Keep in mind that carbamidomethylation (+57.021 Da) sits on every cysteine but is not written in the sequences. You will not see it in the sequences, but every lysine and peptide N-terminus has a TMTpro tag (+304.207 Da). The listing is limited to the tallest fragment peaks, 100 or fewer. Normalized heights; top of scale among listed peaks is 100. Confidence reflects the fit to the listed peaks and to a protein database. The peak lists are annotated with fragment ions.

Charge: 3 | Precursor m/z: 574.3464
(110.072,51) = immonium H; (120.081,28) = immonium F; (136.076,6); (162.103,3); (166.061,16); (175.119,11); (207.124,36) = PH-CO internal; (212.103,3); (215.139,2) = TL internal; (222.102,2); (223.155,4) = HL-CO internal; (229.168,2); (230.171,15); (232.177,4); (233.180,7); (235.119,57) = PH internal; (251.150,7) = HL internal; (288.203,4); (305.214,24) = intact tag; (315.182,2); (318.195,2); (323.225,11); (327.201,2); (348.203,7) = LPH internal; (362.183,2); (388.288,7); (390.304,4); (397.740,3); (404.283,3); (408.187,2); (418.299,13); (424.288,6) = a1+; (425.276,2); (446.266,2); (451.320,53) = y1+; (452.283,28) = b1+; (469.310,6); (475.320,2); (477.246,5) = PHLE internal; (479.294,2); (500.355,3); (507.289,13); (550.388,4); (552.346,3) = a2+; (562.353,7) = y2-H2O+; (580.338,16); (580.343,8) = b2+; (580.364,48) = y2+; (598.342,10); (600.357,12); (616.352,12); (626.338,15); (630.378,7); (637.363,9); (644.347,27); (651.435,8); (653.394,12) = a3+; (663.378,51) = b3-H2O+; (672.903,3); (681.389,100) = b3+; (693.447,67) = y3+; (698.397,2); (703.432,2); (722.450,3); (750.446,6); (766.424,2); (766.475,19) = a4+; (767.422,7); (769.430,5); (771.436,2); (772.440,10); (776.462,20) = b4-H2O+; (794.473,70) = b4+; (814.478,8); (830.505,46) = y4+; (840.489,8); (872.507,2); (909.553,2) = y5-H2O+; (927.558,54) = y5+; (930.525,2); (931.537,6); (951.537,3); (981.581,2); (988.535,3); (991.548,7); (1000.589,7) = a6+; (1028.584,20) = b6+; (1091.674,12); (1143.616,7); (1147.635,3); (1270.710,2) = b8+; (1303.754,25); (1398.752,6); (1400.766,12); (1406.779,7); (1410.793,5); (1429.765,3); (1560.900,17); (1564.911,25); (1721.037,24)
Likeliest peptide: FQTLPHLEK [99%]
Modifications: only the fixed ones
Monoisotopic mass: 1720.0169 Da
Explained intensity: 63%
Species: Python bivittatus
Residues whose order the peaks leave open: none

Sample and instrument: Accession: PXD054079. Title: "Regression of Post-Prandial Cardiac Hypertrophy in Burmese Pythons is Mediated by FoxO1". The sample is from Python bivittatus. Recorded for this sample: material: heart ventricle tissue; mixed: pooled feeding timepoints (TMT multiplex). Digestion was done with trypsin. Analysis was carried out on Q Exactive HF-X. Multiply charged fragments may be listed at their singly charged m/z, since the data were charge-deconvoluted.